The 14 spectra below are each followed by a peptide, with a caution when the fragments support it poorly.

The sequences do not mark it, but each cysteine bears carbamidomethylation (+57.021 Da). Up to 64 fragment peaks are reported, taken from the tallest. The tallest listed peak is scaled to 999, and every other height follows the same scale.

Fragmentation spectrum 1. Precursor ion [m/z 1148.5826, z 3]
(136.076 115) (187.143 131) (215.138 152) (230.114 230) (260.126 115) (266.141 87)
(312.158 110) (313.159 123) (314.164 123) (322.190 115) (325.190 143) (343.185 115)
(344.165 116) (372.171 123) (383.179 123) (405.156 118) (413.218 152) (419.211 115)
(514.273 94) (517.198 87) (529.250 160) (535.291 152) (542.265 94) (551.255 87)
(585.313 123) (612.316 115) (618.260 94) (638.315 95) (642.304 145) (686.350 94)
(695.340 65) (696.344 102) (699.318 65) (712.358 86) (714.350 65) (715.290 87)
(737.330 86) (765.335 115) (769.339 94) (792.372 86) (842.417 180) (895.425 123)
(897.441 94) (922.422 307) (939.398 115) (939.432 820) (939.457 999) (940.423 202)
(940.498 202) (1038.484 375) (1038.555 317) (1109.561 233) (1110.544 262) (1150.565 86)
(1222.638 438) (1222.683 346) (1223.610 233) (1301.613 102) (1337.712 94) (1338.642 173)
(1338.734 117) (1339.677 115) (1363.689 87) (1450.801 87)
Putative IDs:
1. AFPEPGSRVPPSRLECQQALSHWLSNQVPR (0.60)
Labelled peaks: b5 542.27 | y10 2+ 612.32 | b8 842.42 | b10 1038.56 | b12 1222.64 | y10 1223.61 | b24-H2O 2+ 1363.69

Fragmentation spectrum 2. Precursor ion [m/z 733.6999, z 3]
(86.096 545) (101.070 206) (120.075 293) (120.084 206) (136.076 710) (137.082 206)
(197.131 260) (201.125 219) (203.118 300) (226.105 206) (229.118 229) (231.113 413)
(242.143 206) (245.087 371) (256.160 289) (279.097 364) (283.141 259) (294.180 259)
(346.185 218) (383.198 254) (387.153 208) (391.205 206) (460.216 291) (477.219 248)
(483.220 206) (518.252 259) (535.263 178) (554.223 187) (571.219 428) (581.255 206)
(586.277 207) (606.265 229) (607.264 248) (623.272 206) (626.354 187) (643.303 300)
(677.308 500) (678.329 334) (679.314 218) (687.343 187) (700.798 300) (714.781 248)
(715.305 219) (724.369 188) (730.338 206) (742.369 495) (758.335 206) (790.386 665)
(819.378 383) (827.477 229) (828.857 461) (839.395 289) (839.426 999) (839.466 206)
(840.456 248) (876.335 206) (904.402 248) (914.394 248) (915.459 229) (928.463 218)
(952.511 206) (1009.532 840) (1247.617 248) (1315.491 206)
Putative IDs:
1. VMLPGQCQYLGLPVADYFK (0.90)
Labelled peaks: imm. L/I 86.10 | imm. Q 101.07 | imm. Y 136.08 | a2 203.12 | b2 231.11 | int PGQ 283.14 | y2 294.18 | y5 643.30 | y6-H2O 724.37 | y6 742.37 | y7 839.43 | y16 2+ 928.46 | y8 952.51 | y9 1009.53

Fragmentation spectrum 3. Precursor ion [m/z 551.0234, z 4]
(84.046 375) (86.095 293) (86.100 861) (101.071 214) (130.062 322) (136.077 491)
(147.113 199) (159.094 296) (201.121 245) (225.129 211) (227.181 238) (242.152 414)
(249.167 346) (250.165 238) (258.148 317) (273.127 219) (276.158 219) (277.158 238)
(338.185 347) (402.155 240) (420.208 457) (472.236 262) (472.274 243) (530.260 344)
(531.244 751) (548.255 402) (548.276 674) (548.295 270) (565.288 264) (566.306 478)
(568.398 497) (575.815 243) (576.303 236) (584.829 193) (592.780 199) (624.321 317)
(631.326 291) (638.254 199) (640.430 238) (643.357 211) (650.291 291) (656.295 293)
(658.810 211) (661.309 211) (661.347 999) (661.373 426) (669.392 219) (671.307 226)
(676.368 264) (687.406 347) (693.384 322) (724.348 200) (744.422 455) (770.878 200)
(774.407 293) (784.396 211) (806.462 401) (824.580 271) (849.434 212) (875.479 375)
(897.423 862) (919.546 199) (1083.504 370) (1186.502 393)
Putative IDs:
1. LQSGTHCLWTDQLLQGSEK (0.99)
Labelled peaks: imm. L/I 86.10 | imm. Q 101.07 | y1 147.11 | imm. W 159.09 | b2 242.15 | y2-H2O 258.15 | y2 276.16 | y4 420.21 | y5-H2O 530.26 | y5-NH3 531.24 | y5 548.28 | b10 2+ 592.78 | b6 624.32 | b11 2+ 650.29 | y6 661.35 | b13 2+ 770.88 | b8 897.42 | b9 1083.50

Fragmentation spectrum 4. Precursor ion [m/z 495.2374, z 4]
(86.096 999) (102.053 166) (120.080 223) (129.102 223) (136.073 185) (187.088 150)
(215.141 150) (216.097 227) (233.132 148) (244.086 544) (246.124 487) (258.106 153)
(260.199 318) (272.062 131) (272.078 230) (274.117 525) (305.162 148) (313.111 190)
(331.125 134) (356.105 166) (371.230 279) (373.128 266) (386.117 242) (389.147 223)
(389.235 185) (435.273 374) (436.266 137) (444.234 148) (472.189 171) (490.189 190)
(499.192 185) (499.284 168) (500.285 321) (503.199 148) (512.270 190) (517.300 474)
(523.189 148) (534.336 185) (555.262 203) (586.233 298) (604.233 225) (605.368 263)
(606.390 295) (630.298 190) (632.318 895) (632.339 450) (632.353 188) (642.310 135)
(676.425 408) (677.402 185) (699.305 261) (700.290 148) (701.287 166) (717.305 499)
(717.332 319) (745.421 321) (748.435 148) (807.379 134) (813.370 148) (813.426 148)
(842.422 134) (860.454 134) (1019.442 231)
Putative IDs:
1. SWDTNLIECNLDQELK (0.99)
Labelled peaks: imm. L/I 86.10 | y1-H2O 129.10 | int TN 216.10 | a2 246.12 | int QE 258.11 | y2 260.20 | b2 274.12 | int DTN-H2O 313.11 | int DTN 331.13 | y3-H2O 371.23 | b3 389.15 | y3 389.24 | b4-H2O 472.19 | b4 490.19 | y4-H2O 499.28 | y4 517.30 | b5-H2O 586.23 | b5 604.23 | y5 632.32 | b6-H2O 699.31 | b6-NH3 700.29 | b6 717.33 | y6 745.42 | b7-NH3 813.37 | y7-NH3 842.42

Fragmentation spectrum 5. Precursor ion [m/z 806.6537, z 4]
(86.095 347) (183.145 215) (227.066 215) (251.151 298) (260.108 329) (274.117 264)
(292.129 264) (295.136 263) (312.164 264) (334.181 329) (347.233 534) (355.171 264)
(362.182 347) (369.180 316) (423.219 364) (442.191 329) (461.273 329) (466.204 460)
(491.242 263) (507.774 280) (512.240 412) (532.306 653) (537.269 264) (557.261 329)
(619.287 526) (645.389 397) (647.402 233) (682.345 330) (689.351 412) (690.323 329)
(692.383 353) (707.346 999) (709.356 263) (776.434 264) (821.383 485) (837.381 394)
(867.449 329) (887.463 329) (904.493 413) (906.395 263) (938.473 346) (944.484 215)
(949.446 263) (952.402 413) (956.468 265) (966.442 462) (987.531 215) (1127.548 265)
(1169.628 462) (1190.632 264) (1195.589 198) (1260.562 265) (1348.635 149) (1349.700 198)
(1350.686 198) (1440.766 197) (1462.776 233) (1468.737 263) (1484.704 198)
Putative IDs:
1. [Gln->pyro-Glu]-QLHEQAM[Oxidation]QFGQLLTHLDTTQQMIANSLK (0.90)
Labelled peaks: imm. L/I 86.10 | y3 347.23 | b3 362.18 | y4 461.27 | int HEQA 466.20 | y9-H2O 2+ 507.77 | y5 532.31 | b5 619.29 | y6 645.39 | b6 690.32 | y7 776.43 | y8-NH3 887.46 | y8 904.49 | y13 1462.78

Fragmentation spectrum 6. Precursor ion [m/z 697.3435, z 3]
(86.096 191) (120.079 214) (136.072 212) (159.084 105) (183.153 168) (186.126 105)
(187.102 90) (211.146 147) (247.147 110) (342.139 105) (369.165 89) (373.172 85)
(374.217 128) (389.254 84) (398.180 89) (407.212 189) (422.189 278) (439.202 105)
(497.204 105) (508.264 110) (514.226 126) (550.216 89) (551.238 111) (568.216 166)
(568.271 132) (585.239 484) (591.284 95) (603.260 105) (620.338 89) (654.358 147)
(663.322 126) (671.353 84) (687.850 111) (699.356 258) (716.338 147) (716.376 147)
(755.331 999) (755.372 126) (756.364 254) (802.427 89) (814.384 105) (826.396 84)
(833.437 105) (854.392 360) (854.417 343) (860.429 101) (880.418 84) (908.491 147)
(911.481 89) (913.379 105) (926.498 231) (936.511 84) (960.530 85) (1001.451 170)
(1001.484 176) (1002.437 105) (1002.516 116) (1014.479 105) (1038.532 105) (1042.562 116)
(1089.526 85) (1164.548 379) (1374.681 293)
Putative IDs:
1. QSGGTTALPLYFVGLYCDK (0.90)
Labelled peaks: imm. L/I 86.10 | imm. F 120.08 | y6-H2O 2+ 369.17 | b6-H2O 514.23 | y4-NH3 568.22 | y4 585.24 | y11 2+ 687.85 | b8 716.38 | y6 755.33 | y7 854.42 | b10-H2O 908.49 | b10 926.50 | y8 1001.48 | y9 1164.55 | y11 1374.68

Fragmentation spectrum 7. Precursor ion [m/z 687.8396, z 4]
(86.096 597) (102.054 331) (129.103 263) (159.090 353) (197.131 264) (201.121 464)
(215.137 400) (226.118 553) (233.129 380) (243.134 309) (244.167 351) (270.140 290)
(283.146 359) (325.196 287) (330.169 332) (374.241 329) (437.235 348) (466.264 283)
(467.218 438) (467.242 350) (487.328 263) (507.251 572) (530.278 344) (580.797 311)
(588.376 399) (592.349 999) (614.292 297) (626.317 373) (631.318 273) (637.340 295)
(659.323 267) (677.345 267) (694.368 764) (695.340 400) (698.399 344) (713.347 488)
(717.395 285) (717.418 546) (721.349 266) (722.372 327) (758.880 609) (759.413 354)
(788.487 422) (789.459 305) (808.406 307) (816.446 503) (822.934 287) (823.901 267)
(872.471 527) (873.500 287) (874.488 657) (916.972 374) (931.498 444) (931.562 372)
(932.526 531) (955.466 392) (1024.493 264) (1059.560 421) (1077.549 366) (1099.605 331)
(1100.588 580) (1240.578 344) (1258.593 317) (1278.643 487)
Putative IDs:
1. APQVTESIESSELVTTCQAETLAGVK (0.90)
Labelled peaks: imm. L/I 86.10 | imm. E 102.05 | y1-H2O 129.10 | y5 2+ 244.17 | int VTE 330.17 | y4 374.24 | y5 487.33 | y6 588.38 | b6 626.32 | y12-NH3 2+ 631.32 | b7-H2O 695.34 | b7 713.35 | y7 717.42 | b9 955.47 | b10-H2O 1024.49 | b12-H2O 1240.58 | b12 1258.59 | y12 1278.64

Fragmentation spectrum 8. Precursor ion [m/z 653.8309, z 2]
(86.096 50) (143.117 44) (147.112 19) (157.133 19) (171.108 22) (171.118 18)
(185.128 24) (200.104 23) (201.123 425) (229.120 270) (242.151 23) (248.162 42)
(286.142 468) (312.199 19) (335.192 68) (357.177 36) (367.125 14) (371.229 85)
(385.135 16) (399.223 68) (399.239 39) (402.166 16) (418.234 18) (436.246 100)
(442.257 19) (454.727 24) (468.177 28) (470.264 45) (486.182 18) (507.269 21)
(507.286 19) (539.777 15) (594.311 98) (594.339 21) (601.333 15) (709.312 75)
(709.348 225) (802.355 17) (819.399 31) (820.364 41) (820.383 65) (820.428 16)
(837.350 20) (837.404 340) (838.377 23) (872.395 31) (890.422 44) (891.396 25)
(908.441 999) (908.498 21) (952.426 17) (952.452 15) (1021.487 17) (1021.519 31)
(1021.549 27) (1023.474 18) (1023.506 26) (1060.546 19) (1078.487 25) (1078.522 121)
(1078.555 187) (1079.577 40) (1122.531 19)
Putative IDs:
1. DLGLAQDSATSTK (0.99)
Labelled peaks: imm. L/I 86.10 | y1 147.11 | int LA-CO 157.13 | int LA 185.13 | int AQ 200.10 | a2 201.12 | b2 229.12 | int GLA 242.15 | y2 248.16 | b3 286.14 | y3 335.19 | a4 371.23 | b4 399.22 | int AQDS 402.17 | y4-H2O 418.23 | y4 436.25 | y9 2+ 454.73 | b5 470.26 | y5 507.27 | y11 2+ 539.78 | y6 594.31 | y7 709.35 | y8-H2O 819.40 | y8-NH3 820.36 | y8 837.40 | y9-H2O 890.42 | y9-NH3 891.40 | y9 908.44 | y10 1021.52 | y11-H2O 1060.55 | y11 1078.52

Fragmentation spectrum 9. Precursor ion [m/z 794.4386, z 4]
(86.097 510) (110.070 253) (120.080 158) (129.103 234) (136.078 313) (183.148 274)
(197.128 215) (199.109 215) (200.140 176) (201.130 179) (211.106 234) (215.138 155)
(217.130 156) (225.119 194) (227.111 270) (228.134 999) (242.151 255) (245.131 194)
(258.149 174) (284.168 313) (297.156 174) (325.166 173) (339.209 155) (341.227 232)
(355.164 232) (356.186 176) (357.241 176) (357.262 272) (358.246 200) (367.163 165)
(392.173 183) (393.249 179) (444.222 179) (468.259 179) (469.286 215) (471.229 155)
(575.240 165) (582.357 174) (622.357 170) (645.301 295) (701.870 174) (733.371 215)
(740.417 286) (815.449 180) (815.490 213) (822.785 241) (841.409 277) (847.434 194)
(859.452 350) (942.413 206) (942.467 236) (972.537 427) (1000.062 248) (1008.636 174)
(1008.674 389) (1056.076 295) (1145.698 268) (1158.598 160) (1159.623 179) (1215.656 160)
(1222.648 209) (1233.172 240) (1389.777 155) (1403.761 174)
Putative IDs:
1. LNIQLQPEQLDCGAAHLQHPLSILQPLK (0.90)
Labelled peaks: imm. L/I 86.10 | imm. H 110.07 | y1-H2O 129.10 | a2 200.14 | b2-NH3 211.11 | b2 228.13 | b4 469.29 | b5 582.36 | b17-H2O 2+ 942.47 | y9 1008.64 | y19 2+ 1056.08 | y10 1145.70 | y22 2+ 1233.17

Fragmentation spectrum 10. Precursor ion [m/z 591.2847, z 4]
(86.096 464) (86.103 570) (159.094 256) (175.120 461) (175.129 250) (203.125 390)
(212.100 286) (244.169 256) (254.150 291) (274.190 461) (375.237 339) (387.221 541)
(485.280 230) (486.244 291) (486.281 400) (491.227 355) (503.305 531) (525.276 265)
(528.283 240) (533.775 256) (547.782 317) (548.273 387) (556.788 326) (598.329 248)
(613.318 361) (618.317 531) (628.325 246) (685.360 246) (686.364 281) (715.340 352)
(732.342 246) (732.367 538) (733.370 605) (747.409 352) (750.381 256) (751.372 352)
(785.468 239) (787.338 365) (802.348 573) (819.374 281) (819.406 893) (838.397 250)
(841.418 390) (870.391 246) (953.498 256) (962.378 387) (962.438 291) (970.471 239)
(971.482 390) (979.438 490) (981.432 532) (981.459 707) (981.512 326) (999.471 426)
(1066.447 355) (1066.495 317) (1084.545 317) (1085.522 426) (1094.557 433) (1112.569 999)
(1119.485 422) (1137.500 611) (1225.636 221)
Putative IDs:
1. MVRPNQDGTLIASCSNDQTVR (0.99)
Labelled peaks: imm. L/I 86.10 | y1 175.12 | a2 203.13 | y2 274.19 | y3 375.24 | b3 387.22 | y4-H2O 485.28 | b9-H2O 2+ 491.23 | y4 503.31 | b10-H2O 2+ 547.78 | b10-NH3 2+ 548.27 | b10 2+ 556.79 | b11 2+ 613.32 | y5 618.32 | y6-NH3 715.34 | y6 732.37 | y7 819.41 | b7 841.42 | a9 971.48 | y8 979.44 | b9-H2O 981.46 | b9 999.47 | y9 1066.45 | y19 2+ 1066.50 | b20-H2O 2+ 1085.52 | b10-H2O 1094.56 | b10 1112.57 | y10-H2O 1119.49 | y10 1137.50 | b11 1225.64

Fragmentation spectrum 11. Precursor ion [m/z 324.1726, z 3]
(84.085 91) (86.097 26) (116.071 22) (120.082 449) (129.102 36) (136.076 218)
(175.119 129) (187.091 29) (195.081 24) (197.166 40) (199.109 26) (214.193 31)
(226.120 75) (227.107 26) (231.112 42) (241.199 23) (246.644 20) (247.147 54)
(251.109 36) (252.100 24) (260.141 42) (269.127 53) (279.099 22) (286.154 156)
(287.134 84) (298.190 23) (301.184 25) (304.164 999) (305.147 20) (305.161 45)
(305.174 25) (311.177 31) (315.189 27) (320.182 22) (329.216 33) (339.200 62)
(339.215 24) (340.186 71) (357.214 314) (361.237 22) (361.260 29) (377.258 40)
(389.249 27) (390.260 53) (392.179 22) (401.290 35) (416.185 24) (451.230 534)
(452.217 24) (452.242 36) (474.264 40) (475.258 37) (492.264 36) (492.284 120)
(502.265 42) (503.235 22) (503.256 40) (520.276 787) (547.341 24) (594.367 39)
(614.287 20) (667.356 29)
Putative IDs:
1. KIDYFER (0.75)
Labelled peaks: imm. L/I 86.10 | imm. F 120.08 | imm. Y 136.08 | y1 175.12 | a2 214.19 | y3 2+ 226.12 | int DY 279.10 | y2-H2O 286.15 | y2-NH3 287.13 | y2 304.16 | a3 329.22 | b3-H2O 339.20 | b3-NH3 340.19 | b3 357.21 | int IDY 392.18 | y3 451.23 | a4 492.28 | b4-H2O 502.27 | b4-NH3 503.26 | b4 520.28 | y4 614.29 | b5 667.36

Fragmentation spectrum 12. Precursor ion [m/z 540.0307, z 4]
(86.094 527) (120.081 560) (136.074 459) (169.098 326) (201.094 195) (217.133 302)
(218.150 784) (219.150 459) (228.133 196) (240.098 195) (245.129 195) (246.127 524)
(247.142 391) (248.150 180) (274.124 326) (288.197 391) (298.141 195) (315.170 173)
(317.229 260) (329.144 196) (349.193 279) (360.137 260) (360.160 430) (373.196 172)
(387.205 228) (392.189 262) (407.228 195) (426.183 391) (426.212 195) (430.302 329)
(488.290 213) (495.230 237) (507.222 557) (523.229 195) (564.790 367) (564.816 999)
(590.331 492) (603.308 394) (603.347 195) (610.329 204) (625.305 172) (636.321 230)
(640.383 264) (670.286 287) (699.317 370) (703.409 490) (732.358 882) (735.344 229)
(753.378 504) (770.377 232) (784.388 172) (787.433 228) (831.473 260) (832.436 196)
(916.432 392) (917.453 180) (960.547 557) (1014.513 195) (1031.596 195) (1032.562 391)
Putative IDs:
1. FVFPFDYLPAEQLCIVAK (0.90)
Labelled peaks: imm. L/I 86.09 | imm. F 120.08 | imm. Y 136.07 | y2 218.15 | a2 219.15 | b2 247.14 | int PAE 298.14 | int AEQ 329.14 | int LCI 387.21 | y4 430.30 | int FPFD 507.22 | y10 2+ 564.82 | y5 590.33 | y6 703.41 | b6-H2O 735.34 | y7 831.47 | b7 916.43 | y9-NH3 1014.51

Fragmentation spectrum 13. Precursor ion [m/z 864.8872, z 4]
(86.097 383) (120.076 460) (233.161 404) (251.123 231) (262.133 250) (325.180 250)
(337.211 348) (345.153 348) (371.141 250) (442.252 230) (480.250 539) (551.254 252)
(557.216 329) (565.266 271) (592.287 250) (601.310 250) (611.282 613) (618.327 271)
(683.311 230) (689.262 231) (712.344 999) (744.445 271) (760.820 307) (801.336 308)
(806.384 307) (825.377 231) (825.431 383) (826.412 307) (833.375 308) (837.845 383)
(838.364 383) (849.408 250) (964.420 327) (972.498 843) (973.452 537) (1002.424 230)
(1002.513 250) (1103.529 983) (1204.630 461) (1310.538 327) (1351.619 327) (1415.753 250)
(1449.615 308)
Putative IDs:
1. NPTDEYLDAM[Oxidation]M[Oxidation]NEAPGPINFTMFLTMFGEK (0.65)
2. NPTDEYLDAMM[Oxidation]NEAP[Oxidation]GPINFTMFLTMFGEK (0.05)
3. NPTDEYLDAM[Oxidation]MNEAP[Oxidation]GPINFTMFLTMFGEK (0.05)
4. NPTDEYLDAMM[Oxidation]NEAPGPINFTM[Oxidation]FLTMFGEK (0.05)
Same sequence; the site is what is uncertain.
Labelled peaks (first sequence): imm. L/I 86.10 | y4 480.25 | b5 557.22 | y5 611.28 | y6 712.34 | y7 825.43 | b7 833.38 | y8 972.50 | b9-NH3 1002.42 | y9 1103.53 | y11 1351.62

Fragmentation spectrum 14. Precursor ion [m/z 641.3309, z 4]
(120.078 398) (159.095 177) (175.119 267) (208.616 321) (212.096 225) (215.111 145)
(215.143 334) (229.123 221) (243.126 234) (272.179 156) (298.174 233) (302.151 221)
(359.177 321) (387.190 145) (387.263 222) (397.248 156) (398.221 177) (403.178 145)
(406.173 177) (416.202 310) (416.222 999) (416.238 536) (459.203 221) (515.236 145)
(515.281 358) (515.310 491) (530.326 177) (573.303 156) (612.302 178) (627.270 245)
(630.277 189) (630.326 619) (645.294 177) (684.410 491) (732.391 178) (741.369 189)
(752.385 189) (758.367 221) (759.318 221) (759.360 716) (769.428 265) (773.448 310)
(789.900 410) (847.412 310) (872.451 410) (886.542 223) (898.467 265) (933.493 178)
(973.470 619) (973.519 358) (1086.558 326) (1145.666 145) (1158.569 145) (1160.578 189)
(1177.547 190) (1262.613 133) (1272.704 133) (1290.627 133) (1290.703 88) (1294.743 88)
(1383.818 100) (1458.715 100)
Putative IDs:
1. LTTVLNSGFLDEWLTLEDVPSGR (0.90)
Labelled peaks: imm. F 120.08 | imm. W 159.10 | y1 175.12 | y4 2+ 208.62 | y2-NH3 215.11 | b2 215.14 | b3-H2O 298.17 | y3-NH3 302.15 | b4-H2O 397.25 | y4-H2O 398.22 | int NSGF 406.17 | y4 416.22 | y6-H2O 612.30 | y6 630.33 | y7 759.36 | y8 872.45 | b9 933.49 | y10 1086.56 | b13-H2O 1458.72

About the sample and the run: Sample source (organism): Homo sapiens. Proteins were proteolysed with trypsin. Spectra from TripleTOF 5600.